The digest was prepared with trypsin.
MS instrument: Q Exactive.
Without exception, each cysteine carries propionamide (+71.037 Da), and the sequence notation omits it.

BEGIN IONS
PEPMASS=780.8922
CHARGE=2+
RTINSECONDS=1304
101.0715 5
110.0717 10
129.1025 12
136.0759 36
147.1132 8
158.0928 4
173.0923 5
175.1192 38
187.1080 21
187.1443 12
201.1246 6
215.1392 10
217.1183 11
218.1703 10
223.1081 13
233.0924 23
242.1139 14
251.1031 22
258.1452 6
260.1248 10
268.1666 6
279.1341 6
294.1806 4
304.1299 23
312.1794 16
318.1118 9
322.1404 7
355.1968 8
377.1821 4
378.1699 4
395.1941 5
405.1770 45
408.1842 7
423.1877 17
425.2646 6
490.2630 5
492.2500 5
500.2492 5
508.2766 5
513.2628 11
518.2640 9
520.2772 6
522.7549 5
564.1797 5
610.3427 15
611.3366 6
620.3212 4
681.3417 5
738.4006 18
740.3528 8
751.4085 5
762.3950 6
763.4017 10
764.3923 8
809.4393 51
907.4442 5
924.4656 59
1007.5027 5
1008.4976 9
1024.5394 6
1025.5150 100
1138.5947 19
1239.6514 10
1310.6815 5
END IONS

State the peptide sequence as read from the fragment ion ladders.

Converting the precursor at m/z 780.8922 (2+) to neutral mass gives 1559.770 Da.

y series, read from the C-terminus, beginning at water plus a proton (19.018):
y1 175.1192: +156.1014 = R
y2 312.1794: +137.0602 = H
y3 425.2646: +113.0852 = L/I
y5 610.3427: +185.0781 = a gap consistent with A + N, or G + Q
y6 738.4006: +128.0579 = Q
y7 809.4393: +71.0387 = A
y8 924.4656: +115.0263 = a mass that would fit D
y9 1025.5150: +101.0494 = T
y10 1138.5947: +113.0797 = L/I
y11 1239.6514: +101.0567 = T
y12 1310.6815: +71.0301 = A
From the end of the y ladder to the whole peptide (MH+): 250.10 = a gap consistent with S + Y

Starting from a proton (1.007), the b series reads from the N-terminus:
b2 251.1031: +250.0958 = a gap consistent with S + Y
b3 322.1404: +71.0373 = A
b4 423.1877: +101.0473 = T

From these steps alone: <250.0958>ATLT<115.0263>AQ<185.0781>LHR. L is written for L/I.

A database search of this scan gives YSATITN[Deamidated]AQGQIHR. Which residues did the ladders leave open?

YS weighs 250.095, for the gap of 250.0958.
N[Deamidated] weighs 115.027, for the gap of 115.0263.
GQ weighs 185.080, for the gap of 185.0781.
The whole peptide comes to 1559.769 Da, against 1559.770 measured.

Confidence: near certain
Annotated peaks: y1 (175.1192) | y2 (312.1794) | y3 (425.2646) | y5 (610.3427) | y6 (738.4006) | y7 (809.4393) | y8 (924.4656) | y9 (1025.5150) | y9 2+ (513.2628) | y10 (1138.5947) | y11 (1239.6514) | y11 2+ (620.3212) | y12 (1310.6815) | b2 (251.1031) | b3 (322.1404) | b4 (423.1877) | y1-NH3 (158.0928) | y8-NH3 (907.4442) | y9-H2O (1007.5027) | b2-H2O (233.0924) | b3-H2O (304.1299) | b4-H2O (405.1770) | b5-H2O (518.2640) | a2 (223.1081) | a4 (395.1941) | internal AT (173.0923) | internal TI-CO (187.1443) | internal TI (215.1392) | internal SAT-H2O (242.1139) | internal SAT (260.1248) | Imm-Q (101.0715) | Imm-H (110.0717) | Imm-Y (136.0759)